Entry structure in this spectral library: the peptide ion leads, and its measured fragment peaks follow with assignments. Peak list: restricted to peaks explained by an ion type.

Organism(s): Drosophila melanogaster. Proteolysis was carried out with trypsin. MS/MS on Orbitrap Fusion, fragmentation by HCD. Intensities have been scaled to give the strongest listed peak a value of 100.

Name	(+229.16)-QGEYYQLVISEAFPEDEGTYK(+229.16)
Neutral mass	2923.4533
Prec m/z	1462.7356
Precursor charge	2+
m/z | int | ion
--- | --- | ---
136.08 | 9.0 | immonium Y
230.17 | 100.0 | cleaved tag
288.12 | 7.5 | internal SEA
292.13 | 5.0 | internal YQ
330.23 | 15.6 | a1
342.13 | 8.6 | internal PED
358.23 | 40.7 | b1
376.28 | 52.0 | y1
405.21 | 6.1 | internal YQL
415.25 | 11.7 | b2
455.19 | 6.4 | internal YYQ
516.30 | 21.5 | a3
539.34 | 34.5 | y2
544.29 | 62.8 | b3
640.39 | 13.7 | y3
679.36 | 21.3 | a4
697.41 | 44.4 | y4
707.35 | 51.6 | b4
808.44 | 6.6 | y5-H2O
826.45 | 50.8 | y5
842.42 | 22.0 | a5
870.42 | 53.3 | b5
941.48 | 18.3 | y6
970.48 | 23.3 | a6
998.48 | 88.7 | b6
1083.57 | 15.4 | a7
1111.56 | 70.5 | b7
1149.56 | 14.2 | y8-H2O
1167.57 | 90.4 | y8
1182.63 | 9.0 | a8
1193.60 | 6.4 | b8-NH3
1210.63 | 63.2 | b8
1306.68 | 6.2 | b9-NH3
1314.64 | 17.0 | y9
1323.71 | 18.7 | b9
1324.72 | 21.6 | b9 13C
1385.67 | 18.4 | y10
1410.74 | 9.5 | b10
1496.71 | 5.0 | y11-H2O
1539.78 | 5.5 | b11
1584.73 | 7.0 | y12-NH3
1601.76 | 19.7 | y12
1602.76 | 21.5 | y12 13C
1610.82 | 8.5 | b12
1714.84 | 6.6 | y13
END
Reliability: secure

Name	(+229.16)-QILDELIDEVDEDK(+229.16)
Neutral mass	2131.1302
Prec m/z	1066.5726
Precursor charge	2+
m/z | int | ion
--- | --- | ---
229.12 | 2.9 | internal LD
230.17 | 100.0 | cleaved tag
245.08 | 5.2 | internal DE
330.23 | 28.0 | a1
358.16 | 6.8 | internal LDE
358.23 | 96.8 | b1
376.28 | 78.1 | y1
443.32 | 16.9 | a2
471.25 | 8.2 | internal ILDE
471.31 | 56.7 | b2
491.30 | 20.3 | y2
556.40 | 4.0 | a3
584.40 | 28.7 | b3
602.33 | 6.1 | y3-H2O
620.34 | 42.1 | y3
682.40 | 3.6 | b4-NH3
699.42 | 83.4 | b4
735.37 | 24.0 | y4
800.47 | 14.7 | a5
811.44 | 3.2 | b5-NH3
828.47 | 64.8 | b5
834.44 | 17.6 | y5
913.55 | 10.5 | a6
941.55 | 44.6 | b6
945.47 | 7.3 | y6-H2O
963.48 | 28.3 | y6
1026.64 | 2.5 | a7
1054.63 | 19.0 | b7
1057.57 | 4.8 | p-H2O^2
1078.51 | 28.2 | y7
1152.63 | 2.4 | b8-NH3
1169.66 | 32.2 | b8
1191.59 | 18.0 | y8
1270.71 | 3.0 | a9
1298.70 | 15.6 | b9
1304.68 | 14.6 | y9
1397.77 | 4.9 | b10
1415.71 | 6.4 | y10-H2O
1433.72 | 18.6 | y10
1512.80 | 11.5 | b11
1548.75 | 15.4 | y11
1641.84 | 2.9 | b12
1661.83 | 14.1 | y12
1756.87 | 9.6 | b13
1774.91 | 11.2 | y13
END
Reliability: secure

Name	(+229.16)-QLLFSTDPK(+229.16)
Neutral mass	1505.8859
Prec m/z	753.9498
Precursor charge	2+
m/z | int | ion
--- | --- | ---
120.08 | 1.3 | immonium F
227.18 | 1.3 | internal LL
230.17 | 30.0 | cleaved tag
330.23 | 11.8 | a1
358.23 | 31.7 | b1
376.28 | 8.7 | y1
443.32 | 5.5 | a2
471.31 | 26.3 | b2
473.33 | 100.0 | y2
556.40 | 2.9 | a3
584.40 | 23.5 | b3
588.36 | 2.1 | y3
689.40 | 1.7 | y4
703.47 | 2.5 | a4
731.47 | 10.8 | b4
744.94 | 1.1 | p-H2O^2
776.44 | 4.1 | y5
790.50 | 1.2 | a5
800.49 | 1.1 | b5-H2O
818.50 | 5.4 | b5
901.54 | 1.3 | b6-H2O
919.54 | 1.9 | b6
923.50 | 5.2 | y6
1016.56 | 1.8 | b7-H2O
1017.55 | 2.0 | b7-NH3
1034.57 | 26.7 | b7
1036.59 | 3.4 | y7
1149.67 | 2.1 | y8
END
Reliability: secure

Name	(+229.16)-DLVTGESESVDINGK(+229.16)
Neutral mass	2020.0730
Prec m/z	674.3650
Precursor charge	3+
m/z | int | ion
--- | --- | ---
159.08 | 6.4 | internal TG
159.11 | 16.1 | internal SV-CO
187.07 | 10.2 | internal GE
187.11 | 11.1 | internal SV
189.09 | 6.4 | internal ES-CO
199.07 | 20.9 | internal ES-H2O
201.12 | 17.3 | internal VT
215.10 | 3.0 | internal VD
217.08 | 14.9 | internal ES
230.17 | 33.0 | cleaved tag
286.10 | 17.1 | internal SES-H2O
288.12 | 6.1 | internal TGE
302.13 | 9.7 | internal SVD
304.11 | 4.9 | internal SES
345.20 | 16.1 | b1
376.28 | 18.3 | y1
430.29 | 8.4 | a2
433.30 | 59.7 | y2
458.28 | 37.2 | b2
529.36 | 8.2 | a3
530.31 | 13.7 | y3-NH3
547.34 | 100.0 | y3
557.35 | 69.8 | b3
640.39 | 7.3 | b4-H2O
643.40 | 5.3 | y4-NH3
658.40 | 44.5 | b4
660.42 | 30.9 | y4
697.41 | 5.6 | b5-H2O
715.42 | 38.3 | b5
758.42 | 9.4 | y5-NH3
775.45 | 51.8 | y5
816.47 | 19.2 | a6
844.46 | 73.6 | b6
874.51 | 5.3 | y6
903.50 | 4.1 | a7
913.48 | 20.8 | b7-H2O
931.49 | 25.6 | b7
961.55 | 6.7 | y7
1032.54 | 6.8 | a8
1042.53 | 4.9 | b8-H2O
1060.54 | 20.2 | b8
1119.57 | 3.5 | a9
1129.56 | 32.7 | b9-H2O
1147.57 | 11.6 | b9
1361.66 | 13.3 | b11
END
Reliability: secure

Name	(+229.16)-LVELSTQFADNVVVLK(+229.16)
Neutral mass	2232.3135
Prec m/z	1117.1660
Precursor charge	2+
m/z | int | ion
--- | --- | ---
120.08 | 20.3 | immonium F
213.16 | 5.7 | internal VL
230.11 | 4.9 | internal TQ
230.17 | 100.0 | cleaved tag
315.26 | 24.0 | a1
343.25 | 43.8 | b1
376.28 | 52.8 | y1
414.33 | 9.6 | a2
442.32 | 29.8 | b2
489.36 | 32.3 | y2
543.37 | 9.9 | a3
571.36 | 55.3 | b3
588.43 | 34.0 | y3
656.45 | 9.2 | a4
684.45 | 27.1 | b4
687.49 | 15.9 | y4
771.48 | 25.7 | b5
854.52 | 11.5 | b6-H2O
872.53 | 9.1 | b6
900.61 | 8.2 | y6
982.58 | 8.3 | b7-H2O
1000.58 | 20.2 | b7
1147.66 | 9.1 | b8
1148.66 | 10.2 | b8 13C
1218.69 | 4.5 | b9
1333.72 | 5.6 | b10
1447.76 | 7.2 | b11
END
Reliability: secure